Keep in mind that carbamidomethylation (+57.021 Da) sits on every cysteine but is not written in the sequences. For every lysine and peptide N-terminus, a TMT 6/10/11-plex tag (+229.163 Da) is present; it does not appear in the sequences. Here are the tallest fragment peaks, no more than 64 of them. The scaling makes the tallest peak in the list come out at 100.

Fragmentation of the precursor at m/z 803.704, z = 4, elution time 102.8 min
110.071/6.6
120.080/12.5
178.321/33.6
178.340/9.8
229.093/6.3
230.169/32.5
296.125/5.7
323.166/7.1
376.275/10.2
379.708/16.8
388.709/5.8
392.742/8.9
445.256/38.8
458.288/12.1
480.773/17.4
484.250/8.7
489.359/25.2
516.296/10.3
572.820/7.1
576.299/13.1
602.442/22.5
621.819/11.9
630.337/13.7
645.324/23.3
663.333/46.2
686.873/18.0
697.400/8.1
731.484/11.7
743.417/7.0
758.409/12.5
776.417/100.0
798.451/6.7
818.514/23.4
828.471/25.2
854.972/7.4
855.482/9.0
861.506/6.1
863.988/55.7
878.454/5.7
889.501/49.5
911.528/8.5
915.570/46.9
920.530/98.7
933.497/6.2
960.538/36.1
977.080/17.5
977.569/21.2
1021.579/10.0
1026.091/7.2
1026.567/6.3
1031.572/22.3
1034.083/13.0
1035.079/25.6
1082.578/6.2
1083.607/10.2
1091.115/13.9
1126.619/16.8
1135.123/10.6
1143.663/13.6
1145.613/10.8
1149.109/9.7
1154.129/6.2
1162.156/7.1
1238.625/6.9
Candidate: NTMSLLAANNLLAGLRGEPMPSELKL
Assignment confidence: very high
Competing matches: none close
Calculated monoisotopic mass: 3210.7874 Da; Share of listed intensity explained: 73%; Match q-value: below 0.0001; Protein: Glyoxylate reductase/hydroxypyruvate reductase (GRHPR, Q9UBQ7); Location: 303-328; Observed mass: 3210.787 Da; Stretches of unproven order: N1-T2, G14-L15, R16-E18, K25-L26
What each peak is: 776.417 (b(5)+) | 920.530 (y(15)++) | 863.988 (y(14)++) | 889.501 (b(6)+) | 915.570 (y(6)+) | 663.333 (b(4)+) | 445.256 (b(2)+) | 960.538 (b(7)+) | 230.169 (whole tag) | 1035.079 (b(18)++) | 489.359 (y(2)+) | 828.471 (y(13)++) | 818.514 (y(5)+) | 645.324 (b(4)-H2O+) | 602.442 (y(3)+) | 1031.572 (b(8)+) | 977.080 (y(16)++) | 1091.115 (y(18)++) | 1143.663 (y(8)+) | 576.299 (b(3)+) | 1034.083 (y(17)++) | 758.409 (b(5)-H2O+) | 458.288 (y(6)++) | 731.484 (y(4)+) | 1145.613 (b(9)+) | 1083.607 (b(19)++) | 1149.109 (b(20)++) | 855.482 (y(14)-NH3++) | 911.528 (y(15)-H2O++) | 1162.156 (y(20)++) | 743.417 (y(11)++) | 1026.567 (b(18)-NH3++) | 229.093 (internal-NN) | 861.506 (a(6)+)

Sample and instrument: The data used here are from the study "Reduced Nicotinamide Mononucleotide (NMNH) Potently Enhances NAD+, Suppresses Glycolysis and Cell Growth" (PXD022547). Sample species: Homo sapiens. Experimental condition: material: cultured cells. The proteins had been digested by trypsin. Acquisition details: instrument Orbitrap Fusion Lumos, fragmentation HCD.